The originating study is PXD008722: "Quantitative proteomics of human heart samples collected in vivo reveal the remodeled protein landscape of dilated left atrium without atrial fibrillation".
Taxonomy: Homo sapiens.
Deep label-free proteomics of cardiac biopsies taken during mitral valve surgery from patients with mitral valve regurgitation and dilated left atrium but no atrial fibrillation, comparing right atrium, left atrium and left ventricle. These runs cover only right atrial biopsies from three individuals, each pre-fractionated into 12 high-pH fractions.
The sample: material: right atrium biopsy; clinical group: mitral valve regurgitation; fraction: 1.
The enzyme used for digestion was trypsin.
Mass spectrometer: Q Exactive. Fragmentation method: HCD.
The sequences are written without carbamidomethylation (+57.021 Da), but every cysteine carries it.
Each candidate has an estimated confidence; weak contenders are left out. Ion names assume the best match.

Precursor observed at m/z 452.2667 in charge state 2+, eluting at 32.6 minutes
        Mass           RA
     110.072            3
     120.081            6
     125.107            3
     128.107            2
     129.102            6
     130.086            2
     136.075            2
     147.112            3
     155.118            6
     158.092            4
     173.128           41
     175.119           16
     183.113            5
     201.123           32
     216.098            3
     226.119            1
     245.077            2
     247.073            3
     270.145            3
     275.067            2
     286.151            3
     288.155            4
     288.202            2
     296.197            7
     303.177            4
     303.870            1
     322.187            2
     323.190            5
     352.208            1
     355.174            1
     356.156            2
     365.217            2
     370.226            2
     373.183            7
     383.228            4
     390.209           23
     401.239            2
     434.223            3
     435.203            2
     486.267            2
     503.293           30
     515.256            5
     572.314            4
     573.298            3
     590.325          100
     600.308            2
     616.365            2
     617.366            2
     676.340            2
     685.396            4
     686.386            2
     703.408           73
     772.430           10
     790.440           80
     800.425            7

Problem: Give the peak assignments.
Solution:
- 158.09: y1-17
- 173.13: a2
- 175.12: y1
- 183.11: b2-18
- 201.12: b2
- 216.10: internal-SQ
- 270.15: internal-SLS-18
- 286.15: y2-17
- 288.16: internal-SLS
- 296.20: b3-18
- 303.18: y2
- 352.21: y6^2+
- 373.18: y3-17
- 383.23: b4-18
- 390.21: y3
- 401.24: b4
- 486.27: y4-17
- 503.29: y4
- 572.31: y5-18
- 573.30: y5-17
- 590.33: y5
- 685.40: y6-18
- 686.39: y6-17
- 703.41: y6
- 772.43: y7-18
- 790.44: y7

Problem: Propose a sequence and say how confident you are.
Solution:
- LSLSLSQR (firm, 99%)